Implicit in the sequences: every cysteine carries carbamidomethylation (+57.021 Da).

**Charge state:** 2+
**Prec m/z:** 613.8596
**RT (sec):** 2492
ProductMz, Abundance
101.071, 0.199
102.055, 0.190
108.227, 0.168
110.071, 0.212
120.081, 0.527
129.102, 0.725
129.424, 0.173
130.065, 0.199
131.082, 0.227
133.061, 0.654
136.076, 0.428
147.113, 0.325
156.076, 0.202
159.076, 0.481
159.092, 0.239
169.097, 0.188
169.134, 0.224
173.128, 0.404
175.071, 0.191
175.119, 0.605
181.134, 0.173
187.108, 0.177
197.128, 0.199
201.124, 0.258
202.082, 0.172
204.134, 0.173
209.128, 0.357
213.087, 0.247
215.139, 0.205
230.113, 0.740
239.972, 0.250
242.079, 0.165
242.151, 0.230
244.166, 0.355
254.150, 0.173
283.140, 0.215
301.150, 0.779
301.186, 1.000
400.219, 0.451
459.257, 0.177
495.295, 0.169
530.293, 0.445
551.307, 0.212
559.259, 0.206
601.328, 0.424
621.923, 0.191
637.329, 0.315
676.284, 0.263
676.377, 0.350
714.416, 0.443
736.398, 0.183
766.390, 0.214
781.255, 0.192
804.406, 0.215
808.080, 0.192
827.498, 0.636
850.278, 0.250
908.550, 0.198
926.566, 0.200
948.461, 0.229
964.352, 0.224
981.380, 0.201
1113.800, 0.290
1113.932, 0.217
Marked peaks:
ion	m/z
y3	301.186
b4	301.150
b3	230.113
y1-H2O	129.102
y9	827.498
b2	159.076
b5	400.219
y6	530.293
y8	714.416
y7	601.328
y1	147.113
internal-AAV	242.151
a2	131.082
b4-H2O	283.140
y10	926.566
y10-H2O	908.550
y5	459.257
y2-NH3	187.108
y2	204.134
b6-H2O	495.295
Leading candidate: SAAAVLLAAGTPGK
How sure: confident, 99%
Precursor mass error: +1.3 ppm
Share of listed intensity explained: 42%
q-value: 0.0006
Organism: Mycobacterium tuberculosis
Peptide ends: one end was not made by the enzyme
Stretches of unproven order: S1-A2, G10-T11

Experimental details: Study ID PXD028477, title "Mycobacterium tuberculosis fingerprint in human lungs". Species in the dataset: Homo sapiens and Mycobacterium tuberculosis H37Rv. Conditions of this sample: material: exhaled breath condensate; extract: total protein, trypsin digest. Digestion: trypsin. Acquired on Q Exactive HF-X.